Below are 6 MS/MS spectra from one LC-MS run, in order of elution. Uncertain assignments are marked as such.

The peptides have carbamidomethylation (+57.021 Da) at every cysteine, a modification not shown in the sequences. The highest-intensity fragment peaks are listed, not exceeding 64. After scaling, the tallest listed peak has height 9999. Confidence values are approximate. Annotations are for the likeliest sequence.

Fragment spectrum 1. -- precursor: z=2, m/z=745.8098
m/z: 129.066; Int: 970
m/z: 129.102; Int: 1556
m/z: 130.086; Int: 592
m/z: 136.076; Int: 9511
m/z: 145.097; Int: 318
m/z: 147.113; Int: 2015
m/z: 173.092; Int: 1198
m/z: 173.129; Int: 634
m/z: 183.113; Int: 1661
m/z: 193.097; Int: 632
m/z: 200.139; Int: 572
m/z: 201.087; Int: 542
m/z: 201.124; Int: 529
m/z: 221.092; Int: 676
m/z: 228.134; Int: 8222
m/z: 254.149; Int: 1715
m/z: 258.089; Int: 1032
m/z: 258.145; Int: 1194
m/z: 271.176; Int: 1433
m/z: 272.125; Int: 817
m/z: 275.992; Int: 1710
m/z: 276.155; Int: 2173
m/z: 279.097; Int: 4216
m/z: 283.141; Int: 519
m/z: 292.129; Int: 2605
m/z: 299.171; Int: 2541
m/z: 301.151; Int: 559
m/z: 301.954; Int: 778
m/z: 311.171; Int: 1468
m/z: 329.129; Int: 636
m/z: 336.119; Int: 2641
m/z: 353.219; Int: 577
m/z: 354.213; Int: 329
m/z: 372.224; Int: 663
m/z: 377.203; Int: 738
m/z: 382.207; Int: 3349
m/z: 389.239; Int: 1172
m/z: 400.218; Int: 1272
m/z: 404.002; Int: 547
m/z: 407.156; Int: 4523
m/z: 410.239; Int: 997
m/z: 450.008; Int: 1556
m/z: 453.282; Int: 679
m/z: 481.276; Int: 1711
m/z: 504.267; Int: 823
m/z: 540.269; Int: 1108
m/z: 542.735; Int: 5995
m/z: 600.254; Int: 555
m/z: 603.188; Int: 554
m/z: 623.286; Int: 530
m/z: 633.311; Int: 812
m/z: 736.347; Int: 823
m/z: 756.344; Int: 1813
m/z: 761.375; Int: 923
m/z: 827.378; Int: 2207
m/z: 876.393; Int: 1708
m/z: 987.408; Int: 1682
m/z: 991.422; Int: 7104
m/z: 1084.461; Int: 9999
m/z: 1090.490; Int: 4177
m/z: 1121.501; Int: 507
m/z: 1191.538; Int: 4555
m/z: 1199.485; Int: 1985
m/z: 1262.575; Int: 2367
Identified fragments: 147.11 y1+ +K; 276.16 y2+ +E; 377.20 y3+ +T; 540.27 y4+ +Y; 756.34 y6+ +SE; 827.38 y7+ +A; 987.41 y8+ +C; 1084.46 y9+ +P; 542.74 y9++; 1199.49 y10+ +D; 129.07 b2+ +AG; 292.13 b3+ +Y; 407.16 b4+ +D; 129.10 y1-H2O+; 130.09 y1-NH3+; 258.15 y2-H2O+; 193.10 internal-GY-CO; 221.09 internal-GY; 258.09 internal-PC; 279.10 internal-YD; 329.13 internal-PCA; 336.12 internal-GYD; 136.08 imm(Y)
First choice: AGYDPCASEYTEK
Confidence in the match: 0.99
Formula: C63H91N15O25S | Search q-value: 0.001 | Cleavage: one end was not made by the enzyme | Residues whose order the peaks leave open: A1-G2, S8-E9

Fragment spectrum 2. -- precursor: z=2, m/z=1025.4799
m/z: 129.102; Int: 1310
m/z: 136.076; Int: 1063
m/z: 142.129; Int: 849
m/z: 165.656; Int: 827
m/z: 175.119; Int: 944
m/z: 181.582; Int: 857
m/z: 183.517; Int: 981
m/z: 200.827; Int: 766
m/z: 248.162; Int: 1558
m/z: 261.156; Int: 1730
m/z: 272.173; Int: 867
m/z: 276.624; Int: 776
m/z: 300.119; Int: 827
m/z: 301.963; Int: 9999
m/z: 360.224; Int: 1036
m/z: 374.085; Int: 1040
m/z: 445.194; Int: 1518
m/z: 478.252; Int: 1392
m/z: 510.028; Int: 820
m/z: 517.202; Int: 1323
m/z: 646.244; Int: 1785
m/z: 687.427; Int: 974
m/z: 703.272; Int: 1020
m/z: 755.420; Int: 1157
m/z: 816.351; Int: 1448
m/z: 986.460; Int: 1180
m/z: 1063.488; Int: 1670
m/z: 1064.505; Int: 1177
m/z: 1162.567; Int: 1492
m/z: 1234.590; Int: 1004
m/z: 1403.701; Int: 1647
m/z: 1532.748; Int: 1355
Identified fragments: 248.16 y2+ +TK; 478.25 y4+ +TE; 1063.49 y9+; 1162.57 y10+ +V; 1403.70 y13+ +GLA; 1532.75 y14+ +E; 517.20 b4+; 646.24 b5+ +E; 703.27 b6+ +G; 816.35 b7+ +L; 986.46 b9+ +AV; 129.10 y1-H2O+; 136.08 imm(Y)
First choice: TYDHEGLAVSSTYFTETK selected as M+1
Confidence in the match: 0.90
Formula: C91H133N21O33 | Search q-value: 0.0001 | Residues whose order the peaks leave open: T1-H4, S10-F14, T15-E16, T17-K18

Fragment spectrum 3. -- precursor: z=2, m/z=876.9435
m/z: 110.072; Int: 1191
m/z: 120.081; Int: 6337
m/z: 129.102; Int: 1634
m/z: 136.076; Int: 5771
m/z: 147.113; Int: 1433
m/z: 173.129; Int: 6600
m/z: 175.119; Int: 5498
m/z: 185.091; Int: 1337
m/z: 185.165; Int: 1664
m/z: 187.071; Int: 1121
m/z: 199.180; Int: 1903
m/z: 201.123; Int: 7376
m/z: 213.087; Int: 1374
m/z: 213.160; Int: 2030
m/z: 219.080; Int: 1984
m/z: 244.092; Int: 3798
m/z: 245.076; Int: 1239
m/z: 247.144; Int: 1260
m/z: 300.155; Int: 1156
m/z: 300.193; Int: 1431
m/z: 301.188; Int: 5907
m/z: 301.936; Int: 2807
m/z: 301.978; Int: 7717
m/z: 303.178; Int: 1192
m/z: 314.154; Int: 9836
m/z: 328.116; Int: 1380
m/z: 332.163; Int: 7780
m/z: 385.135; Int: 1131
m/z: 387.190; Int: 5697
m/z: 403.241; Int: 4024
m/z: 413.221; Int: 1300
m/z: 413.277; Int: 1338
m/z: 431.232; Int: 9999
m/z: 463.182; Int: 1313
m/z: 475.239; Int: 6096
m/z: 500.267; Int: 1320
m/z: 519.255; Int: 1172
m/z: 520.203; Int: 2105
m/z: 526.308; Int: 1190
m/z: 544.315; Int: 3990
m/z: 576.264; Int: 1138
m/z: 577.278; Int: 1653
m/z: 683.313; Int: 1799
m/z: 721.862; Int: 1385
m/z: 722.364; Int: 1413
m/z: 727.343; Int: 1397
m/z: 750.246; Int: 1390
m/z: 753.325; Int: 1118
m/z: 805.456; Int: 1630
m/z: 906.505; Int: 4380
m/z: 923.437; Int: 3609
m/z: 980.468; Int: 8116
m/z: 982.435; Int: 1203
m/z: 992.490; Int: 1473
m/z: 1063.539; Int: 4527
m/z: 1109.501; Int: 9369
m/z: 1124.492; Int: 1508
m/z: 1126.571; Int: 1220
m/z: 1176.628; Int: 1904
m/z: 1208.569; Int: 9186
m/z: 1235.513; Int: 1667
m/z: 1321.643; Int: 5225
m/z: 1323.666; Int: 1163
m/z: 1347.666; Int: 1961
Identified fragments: 175.12 y1+ +R; 475.24 y3+ +HY; 753.33 y5+ +YD; 923.44 y7+ +GL; 1109.50 y9+ +EG; 1208.57 y10+ +V; 1321.64 y11+ +I; 219.08 b2+ +MS; 332.16 b3+ +I; 431.23 b4+ +V; 544.32 b5+ +I; 314.15 b3-H2O+; 413.22 b4-H2O+; 526.31 b5-H2O+; 173.13 internal-SI-CO; 185.17 internal-IV-CO; 187.07 internal-EG; 201.12 internal-SI; 213.16 internal-IV; 244.09 internal-EGG; 300.19 internal-SIV; 413.28 internal-SIVI; 110.07 imm(H); 136.08 imm(Y)
First choice: MSIVIVEGGLYDHYR selected as M+1
Confidence in the match: 0.99
Formula: C79H122N20O23S | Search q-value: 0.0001 | Residues whose order the peaks leave open: M1-S2, E7-G8, G9-L10, Y11-D12, H13-Y14

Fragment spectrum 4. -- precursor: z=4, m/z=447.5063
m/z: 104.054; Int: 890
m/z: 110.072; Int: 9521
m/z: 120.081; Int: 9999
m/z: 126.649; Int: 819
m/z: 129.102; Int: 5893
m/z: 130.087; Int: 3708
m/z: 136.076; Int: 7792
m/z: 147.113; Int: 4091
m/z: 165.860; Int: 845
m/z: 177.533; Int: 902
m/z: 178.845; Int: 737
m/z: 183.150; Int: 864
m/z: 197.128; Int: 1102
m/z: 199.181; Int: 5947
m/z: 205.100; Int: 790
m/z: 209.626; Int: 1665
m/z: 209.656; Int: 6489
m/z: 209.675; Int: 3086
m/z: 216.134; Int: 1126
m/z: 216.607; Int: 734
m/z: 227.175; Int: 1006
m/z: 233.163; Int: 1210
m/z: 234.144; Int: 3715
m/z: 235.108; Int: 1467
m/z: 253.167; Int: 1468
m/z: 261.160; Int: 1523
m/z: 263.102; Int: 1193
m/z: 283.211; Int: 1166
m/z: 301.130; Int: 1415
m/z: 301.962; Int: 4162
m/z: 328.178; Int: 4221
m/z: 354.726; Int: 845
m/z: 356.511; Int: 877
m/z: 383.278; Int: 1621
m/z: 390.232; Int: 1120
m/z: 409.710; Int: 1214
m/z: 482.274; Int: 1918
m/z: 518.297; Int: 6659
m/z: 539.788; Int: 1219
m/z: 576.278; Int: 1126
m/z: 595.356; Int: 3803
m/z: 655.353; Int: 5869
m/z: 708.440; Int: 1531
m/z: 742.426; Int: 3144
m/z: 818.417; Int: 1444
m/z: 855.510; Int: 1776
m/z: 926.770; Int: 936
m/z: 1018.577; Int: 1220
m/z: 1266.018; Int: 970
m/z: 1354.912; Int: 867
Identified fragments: 147.11 y1+ +K; 234.14 y2+ +S; 390.23 y4+ +GV; 518.30 y6+ +GA; 655.35 y7+ +H; 328.18 y7++; 818.42 y8+ +Y; 409.71 y8++; 539.79 y10++ +FL; 227.18 b2+ +LL; 383.28 b3+ +R; 708.44 b6+ +PID; 354.73 b6++; 855.51 b7+ +F; 129.10 y1-H2O+; 130.09 y1-NH3+; 216.13 y2-H2O+; 199.18 a2+; 235.11 internal-DF-CO; 261.16 internal-FL; 263.10 internal-DF; 301.13 internal-YH; 482.27 internal-RPID; 110.07 imm(H); 120.08 imm(F); 136.08 imm(Y)
First choice: LLRPIDFLYHGAGVSK selected as M+1
Confidence in the match: 0.98
Formula: C84H132N22O21 | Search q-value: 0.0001 | Residues whose order the peaks leave open: P4-D6, G11-A12, G13-V14

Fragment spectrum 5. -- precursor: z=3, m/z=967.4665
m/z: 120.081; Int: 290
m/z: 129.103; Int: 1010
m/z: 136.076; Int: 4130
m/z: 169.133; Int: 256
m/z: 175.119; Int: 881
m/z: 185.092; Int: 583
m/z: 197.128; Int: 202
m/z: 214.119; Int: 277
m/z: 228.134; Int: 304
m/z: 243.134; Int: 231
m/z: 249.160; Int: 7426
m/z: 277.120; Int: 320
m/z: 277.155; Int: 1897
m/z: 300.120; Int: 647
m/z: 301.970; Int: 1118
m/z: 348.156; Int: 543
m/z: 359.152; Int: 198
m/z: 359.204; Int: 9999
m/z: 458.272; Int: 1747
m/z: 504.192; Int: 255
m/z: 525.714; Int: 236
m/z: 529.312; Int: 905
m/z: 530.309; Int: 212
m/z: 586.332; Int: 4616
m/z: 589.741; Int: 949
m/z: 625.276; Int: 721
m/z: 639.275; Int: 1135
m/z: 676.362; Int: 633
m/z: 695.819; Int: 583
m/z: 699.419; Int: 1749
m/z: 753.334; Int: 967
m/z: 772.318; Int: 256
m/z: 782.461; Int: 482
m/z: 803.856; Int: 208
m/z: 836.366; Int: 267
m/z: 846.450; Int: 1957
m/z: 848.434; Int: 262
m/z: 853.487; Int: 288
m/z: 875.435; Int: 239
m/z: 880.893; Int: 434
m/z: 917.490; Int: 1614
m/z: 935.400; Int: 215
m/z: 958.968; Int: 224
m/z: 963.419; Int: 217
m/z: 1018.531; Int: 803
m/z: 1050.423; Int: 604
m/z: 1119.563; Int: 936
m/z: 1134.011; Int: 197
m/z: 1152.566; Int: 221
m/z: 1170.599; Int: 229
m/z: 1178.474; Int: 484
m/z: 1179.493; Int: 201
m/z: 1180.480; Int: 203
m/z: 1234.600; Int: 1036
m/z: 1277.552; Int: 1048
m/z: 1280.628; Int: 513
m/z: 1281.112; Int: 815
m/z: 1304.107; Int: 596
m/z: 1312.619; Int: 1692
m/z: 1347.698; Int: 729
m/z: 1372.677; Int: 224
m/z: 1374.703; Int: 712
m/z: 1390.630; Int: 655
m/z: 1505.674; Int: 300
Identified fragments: 175.12 y1+ +R; 359.20 y3+ +PS; 458.27 y4+ +V; 529.31 y5+ +A; 586.33 y6+ +G; 699.42 y7+ +L; 846.45 y8+ +M[+15.9949]; 917.49 y9+ +A; 1018.53 y10+ +T; 1234.60 y12+ +DT; 1347.70 y13+ +L; 1312.62 y24++; 277.16 b2+ +YI; 853.49 y9-CH4SO+; 1280.63 y24-CH4SO++; 1304.11 y24-NH3++; 249.16 a2+; 169.13 internal-VP-CO; 185.09 internal-PS; 197.13 internal-VP; 228.13 internal-QV; 300.12 internal-PSN[+0.9840]; 120.08 imm(F); 136.08 imm(Y)
First choice: YIPSN[+0.9840]TFSHYDQVLDTTAM[+15.9949]LGAVPSR
Confidence in the match: 0.70
Competing matches: YIPSNTFSHYDQ[+0.9840]VLDTTAM[+15.9949]LGAVPSR - 0.25
The site of the modification is ambiguous.

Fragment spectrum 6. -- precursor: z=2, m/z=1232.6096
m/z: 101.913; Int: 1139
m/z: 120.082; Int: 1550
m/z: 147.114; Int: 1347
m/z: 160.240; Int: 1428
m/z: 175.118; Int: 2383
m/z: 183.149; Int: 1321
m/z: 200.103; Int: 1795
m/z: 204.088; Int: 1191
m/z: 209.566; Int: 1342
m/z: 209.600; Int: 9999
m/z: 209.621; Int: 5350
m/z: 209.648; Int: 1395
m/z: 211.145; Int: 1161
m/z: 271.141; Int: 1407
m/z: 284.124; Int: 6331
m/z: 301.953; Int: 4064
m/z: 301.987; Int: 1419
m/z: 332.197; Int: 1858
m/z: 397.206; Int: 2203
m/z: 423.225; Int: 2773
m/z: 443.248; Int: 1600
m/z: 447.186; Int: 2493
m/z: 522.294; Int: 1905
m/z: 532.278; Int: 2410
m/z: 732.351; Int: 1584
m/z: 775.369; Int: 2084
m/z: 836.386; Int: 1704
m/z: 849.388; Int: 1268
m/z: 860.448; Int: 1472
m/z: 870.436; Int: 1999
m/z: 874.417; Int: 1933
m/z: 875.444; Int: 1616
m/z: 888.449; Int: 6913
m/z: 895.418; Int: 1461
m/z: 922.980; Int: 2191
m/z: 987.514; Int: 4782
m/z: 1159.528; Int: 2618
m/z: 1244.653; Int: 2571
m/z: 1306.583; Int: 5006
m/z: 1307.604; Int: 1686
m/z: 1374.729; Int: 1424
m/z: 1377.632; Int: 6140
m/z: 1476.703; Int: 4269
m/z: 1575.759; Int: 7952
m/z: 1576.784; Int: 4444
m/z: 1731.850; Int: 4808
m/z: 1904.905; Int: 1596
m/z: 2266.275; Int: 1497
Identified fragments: 147.11 y1+ +K; 423.23 y3+ +FE; 522.29 y4+ +V; 895.42 y8+; 1159.53 y10+ +YT; 1306.58 y11+ +F; 1377.63 y12+ +A; 1476.70 y13+ +V; 1575.76 y14+ +V; 1731.85 y16+ +GV; 211.15 b2+ +LP; 397.21 b4+ +AD; 732.35 b7+ +YTA; 888.45 b9+ +GV; 987.51 b10+ +V; 870.44 b9-H2O+; 183.15 a2+; 860.45 a9+; 284.12 internal-PAD; 447.19 internal-PADY; 120.08 imm(F)
First choice: LPADYTAGVVVAFYTSNGDVFEK selected as M+1
Confidence in the match: 0.99
Formula: C114H167N25O36 | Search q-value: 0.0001 | Residues whose order the peaks leave open: L1-P2, A3-D4, Y5-A7, G8-V9, Y14-T15, S16-D19, F21-E22

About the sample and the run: In terms of species, the sample is from Arabidopsis thaliana. Experimental condition: strain: Columbia-0; genotype: wild type. The protease here was trypsin. The instrument in this experiment was Q Exactive HF; ions were fragmented by HCD.